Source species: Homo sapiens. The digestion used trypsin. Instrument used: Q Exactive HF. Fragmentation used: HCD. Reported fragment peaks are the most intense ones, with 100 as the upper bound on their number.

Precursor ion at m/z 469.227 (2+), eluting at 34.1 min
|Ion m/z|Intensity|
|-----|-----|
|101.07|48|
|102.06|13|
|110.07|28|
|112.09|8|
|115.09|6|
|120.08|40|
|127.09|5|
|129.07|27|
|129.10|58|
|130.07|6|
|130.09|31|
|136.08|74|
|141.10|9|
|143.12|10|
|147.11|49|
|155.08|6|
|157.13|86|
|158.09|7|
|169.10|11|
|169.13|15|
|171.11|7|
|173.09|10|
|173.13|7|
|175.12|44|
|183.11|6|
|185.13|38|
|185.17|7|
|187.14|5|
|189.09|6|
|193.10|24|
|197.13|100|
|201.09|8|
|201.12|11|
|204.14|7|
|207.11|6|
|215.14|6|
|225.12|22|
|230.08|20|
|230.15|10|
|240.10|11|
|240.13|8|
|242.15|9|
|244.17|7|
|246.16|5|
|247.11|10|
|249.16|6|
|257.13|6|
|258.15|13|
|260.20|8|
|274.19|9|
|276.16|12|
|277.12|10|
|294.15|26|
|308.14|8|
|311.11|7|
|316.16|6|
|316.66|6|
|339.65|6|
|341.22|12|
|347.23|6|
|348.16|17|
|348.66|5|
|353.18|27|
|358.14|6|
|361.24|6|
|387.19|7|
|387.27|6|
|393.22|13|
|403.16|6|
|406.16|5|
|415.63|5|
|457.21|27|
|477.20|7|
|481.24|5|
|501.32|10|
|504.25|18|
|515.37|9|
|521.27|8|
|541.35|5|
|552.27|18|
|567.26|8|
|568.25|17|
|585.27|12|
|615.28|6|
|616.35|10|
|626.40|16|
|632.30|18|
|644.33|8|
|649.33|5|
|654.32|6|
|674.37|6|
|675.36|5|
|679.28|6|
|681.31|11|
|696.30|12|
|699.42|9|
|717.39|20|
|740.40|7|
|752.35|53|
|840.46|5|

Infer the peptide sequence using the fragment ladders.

The precursor's neutral mass is 936.439 Da, given m/z 469.227 and charge 2+.

y ladder (C-terminus first), start = water + proton (19.018):
y1 147.11: +128.09 = K
y2 294.15: +147.04 = M(+15.99)
y3 457.21: +163.06 = Y
y4 585.27: +128.06 = Q
Step from the final y ion to the whole peptide (MH+): 352.18 = a stretch that the mass alone does not identify

b-ion series, N-terminus onward, starting at 1.007 (a proton):
b? 225.12: +224.11 = a stretch that the mass alone does not identify
b? 353.18: +128.06 = Q
b? 481.24: +128.06 = Q
Beyond the last b ion, up to the whole peptide (MH+, less water): 438.20 = a stretch that the mass alone does not identify

Combined: [224.11]QQYM[Oxidation]K. These steps give only the mass of each gap.

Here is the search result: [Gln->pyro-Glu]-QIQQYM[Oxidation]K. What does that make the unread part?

[Gln->pyro-Glu]-QI weighs 224.116, for the gap of 224.11.
Calculated mass 936.438 Da; observed 936.439 Da.

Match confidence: almost certain, 99%
Fragment matches: y1 147.11 | y2 294.15 | y3 457.21 | y4 585.27 | b2 225.12 | b3 353.18 | b4 481.24 | y1-H2O 129.10 | y1-NH3 130.09 | y2-CH4SO 230.15 | y3-CH4SO 393.22 | y4-CH4SO 521.27 | y4-H2O 567.26 | y4-NH3 568.25 | y5-CH4SO 649.33 | y5-NH3 696.30 | y5-NH3(2+) 348.66 | b2-H2O 207.11 | a2 197.13 | imm Q 101.07 | imm Y 136.08